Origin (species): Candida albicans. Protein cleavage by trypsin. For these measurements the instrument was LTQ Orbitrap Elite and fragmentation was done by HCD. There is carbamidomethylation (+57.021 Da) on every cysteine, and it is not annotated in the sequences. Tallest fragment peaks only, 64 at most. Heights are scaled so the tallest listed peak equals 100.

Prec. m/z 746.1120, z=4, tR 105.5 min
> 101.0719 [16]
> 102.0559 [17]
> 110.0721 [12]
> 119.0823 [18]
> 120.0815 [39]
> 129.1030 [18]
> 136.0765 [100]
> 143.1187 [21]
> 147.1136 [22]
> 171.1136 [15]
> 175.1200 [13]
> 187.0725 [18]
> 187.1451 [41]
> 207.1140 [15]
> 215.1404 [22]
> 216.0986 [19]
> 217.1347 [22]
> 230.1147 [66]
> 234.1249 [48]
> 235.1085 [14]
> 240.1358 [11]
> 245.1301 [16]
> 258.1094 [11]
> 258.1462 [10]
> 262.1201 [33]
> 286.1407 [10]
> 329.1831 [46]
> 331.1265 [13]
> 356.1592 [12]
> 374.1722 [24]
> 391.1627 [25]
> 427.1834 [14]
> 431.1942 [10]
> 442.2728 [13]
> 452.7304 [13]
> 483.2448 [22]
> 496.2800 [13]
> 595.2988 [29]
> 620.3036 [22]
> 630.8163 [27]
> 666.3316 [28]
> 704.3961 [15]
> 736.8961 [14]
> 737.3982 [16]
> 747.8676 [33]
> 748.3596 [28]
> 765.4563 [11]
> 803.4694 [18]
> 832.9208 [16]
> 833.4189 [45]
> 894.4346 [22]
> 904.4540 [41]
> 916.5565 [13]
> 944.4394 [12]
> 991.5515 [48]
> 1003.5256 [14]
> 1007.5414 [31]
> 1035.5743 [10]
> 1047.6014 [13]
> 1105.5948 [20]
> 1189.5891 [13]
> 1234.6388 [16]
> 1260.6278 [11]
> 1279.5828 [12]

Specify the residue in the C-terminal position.
It is arginine (R).

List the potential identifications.
TQVIADNDSPFEGLYAAGEVAGGVHGHNR (confidence 0.99)

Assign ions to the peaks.
- imm(Q), 101.0719
- imm(E), 102.0559
- imm(H), 110.0721
- imm(F), 120.0815
- imm(Y), 136.0765
- int(GL-CO), 143.1187
- int(GL), 171.1136
- y(1), 175.1200
- int(AD), 187.0725
- int(YA-CO), 207.1140
- int(PF-CO), 217.1347
- b(2), 230.1147
- int(YA), 235.1085
- int(PF), 245.1301
- int(AGE), 258.1094
- int(GEV), 286.1407
- b(3), 329.1831
- int(PFE), 374.1722
- int(PFEG), 431.1942
- b(4), 442.2728
- y(9) 2+, 452.7304
- y(4), 483.2448
- b(5)-NH3, 496.2800
- y(12) 2+, 595.2988
- y(5), 620.3036
- y(13) 2+, 630.8163
- y(14) 2+, 666.3316
- y(15) 2+, 747.8676
- y(17) 2+, 832.9208
- y(8), 833.4189
- y(9), 904.4540
- b(9), 944.4394
- y(10), 1003.5256
- y(12), 1189.5891
- y(13), 1260.6278

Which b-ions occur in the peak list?
b2, b3, b4 and b9.

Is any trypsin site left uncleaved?
Missed cleavages: none.

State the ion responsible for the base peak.
mz=136.0765; ion=imm(Y); description=the immonium ion of tyrosine

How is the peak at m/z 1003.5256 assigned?
The peak at m/z 1003.5256 is y(10): the last 10 residues (VAGGVHGHNR), charge 1+.